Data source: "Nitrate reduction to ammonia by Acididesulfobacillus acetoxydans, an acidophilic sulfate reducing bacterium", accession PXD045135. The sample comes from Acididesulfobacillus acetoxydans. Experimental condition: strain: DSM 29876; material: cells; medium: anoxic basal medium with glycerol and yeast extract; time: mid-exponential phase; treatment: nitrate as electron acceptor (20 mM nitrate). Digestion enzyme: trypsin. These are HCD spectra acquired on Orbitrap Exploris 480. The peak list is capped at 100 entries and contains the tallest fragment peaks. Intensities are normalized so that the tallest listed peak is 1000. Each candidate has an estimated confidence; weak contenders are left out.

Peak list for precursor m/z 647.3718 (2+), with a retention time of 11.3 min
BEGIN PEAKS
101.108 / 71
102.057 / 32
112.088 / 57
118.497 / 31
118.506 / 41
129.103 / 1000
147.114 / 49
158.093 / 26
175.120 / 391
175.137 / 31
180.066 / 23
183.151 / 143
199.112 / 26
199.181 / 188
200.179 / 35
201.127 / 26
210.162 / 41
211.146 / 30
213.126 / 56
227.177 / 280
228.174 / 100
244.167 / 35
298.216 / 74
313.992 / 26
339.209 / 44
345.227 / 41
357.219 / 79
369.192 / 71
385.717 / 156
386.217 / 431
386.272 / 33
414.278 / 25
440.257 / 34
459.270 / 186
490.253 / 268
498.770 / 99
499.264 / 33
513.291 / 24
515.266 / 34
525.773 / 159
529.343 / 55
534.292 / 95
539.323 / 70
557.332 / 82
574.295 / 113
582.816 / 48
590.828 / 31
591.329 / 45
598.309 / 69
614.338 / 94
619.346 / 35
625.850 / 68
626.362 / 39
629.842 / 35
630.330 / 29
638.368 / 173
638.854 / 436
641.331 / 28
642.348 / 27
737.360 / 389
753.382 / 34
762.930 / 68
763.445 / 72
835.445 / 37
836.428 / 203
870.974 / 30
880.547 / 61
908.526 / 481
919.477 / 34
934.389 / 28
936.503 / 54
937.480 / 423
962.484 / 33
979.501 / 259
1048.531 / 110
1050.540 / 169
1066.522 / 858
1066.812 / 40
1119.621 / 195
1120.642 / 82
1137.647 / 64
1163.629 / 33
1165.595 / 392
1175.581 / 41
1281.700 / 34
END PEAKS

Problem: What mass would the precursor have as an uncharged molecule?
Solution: 1292.729 Da, found by subtracting 1.00728 from the m/z and multiplying the difference by 2.

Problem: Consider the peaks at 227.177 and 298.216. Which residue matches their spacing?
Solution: Subtraction gives 71.039, which matches the residue mass of alanine (A) (71.037).

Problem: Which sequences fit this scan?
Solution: LLAPERVEPNR [0.99]

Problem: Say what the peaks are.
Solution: 102.06 (imm. E) | 112.09 (imm. R-NH3) | 158.09 (y1-NH3) | 175.12 (y1) | 199.18 (a2) | 227.18 (b2) | 298.22 (b3) | 369.19 (y3-NH3) | 385.72 (y6²⁺) | 386.22 (y3) | 490.25 (y8-NH3²⁺) | 498.77 (y8²⁺) | 515.27 (y4) | 525.77 (y9-NH3²⁺) | 534.29 (y9²⁺) | 590.83 (y10²⁺) | 591.33 (y10²⁺+i) | 614.34 (y5) | 638.37 (p-H2O²⁺) | 638.85 (p-NH3²⁺) | 908.53 (b8) | 979.50 (y8-NH3) | 1050.54 (y9-NH3) | 1119.62 (b10) | 1163.63 (y10-NH3)
Another precursor seems to contribute: KVETVYDNVAR (2+, m/z 647.34): 228.17 (b2) | 345.23 (y3) | 357.22 (b3) | 459.27 (y4) | 557.33 (b5) | 574.30 (y5) | 737.36 (y6) | 836.43 (y7) | 937.48 (y8) | 1048.53 (b9) | 1066.52 (y9) | 1165.60 (y10)